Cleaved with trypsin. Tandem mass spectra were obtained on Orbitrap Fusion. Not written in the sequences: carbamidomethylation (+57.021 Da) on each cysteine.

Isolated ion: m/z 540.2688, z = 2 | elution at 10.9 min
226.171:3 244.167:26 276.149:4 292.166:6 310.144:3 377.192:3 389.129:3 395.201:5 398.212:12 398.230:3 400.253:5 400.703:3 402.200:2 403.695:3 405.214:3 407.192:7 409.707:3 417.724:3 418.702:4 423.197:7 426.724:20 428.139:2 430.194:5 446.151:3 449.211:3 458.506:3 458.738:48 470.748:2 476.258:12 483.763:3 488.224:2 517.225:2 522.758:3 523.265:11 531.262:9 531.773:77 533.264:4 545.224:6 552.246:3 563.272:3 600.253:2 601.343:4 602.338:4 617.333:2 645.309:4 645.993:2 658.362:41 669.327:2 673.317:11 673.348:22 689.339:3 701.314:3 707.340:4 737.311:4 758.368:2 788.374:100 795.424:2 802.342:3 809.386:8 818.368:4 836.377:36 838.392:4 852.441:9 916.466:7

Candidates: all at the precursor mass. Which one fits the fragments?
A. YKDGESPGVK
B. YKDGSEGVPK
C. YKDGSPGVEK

It's B: YKDGSEGVPK.

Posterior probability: 99%
Fragment matches: 244.167 is y2, 292.166 is b2, 389.129 is internal DGSE, 400.253 is y4, 407.192 is b3, 458.738 is y9++, 531.262 is precursor-H2O++, 673.348 is y7, 737.311 is b7, 788.374 is y8, 818.368 is b8-H2O, 836.377 is b8, 916.466 is y9
Looks chimeric with: EVGHGNLAQR (2+, m/z 540.78): 423.197 is b4, 601.343 is y5, 658.362 is y6, 707.340 is b7, 795.424 is y7, 852.441 is y8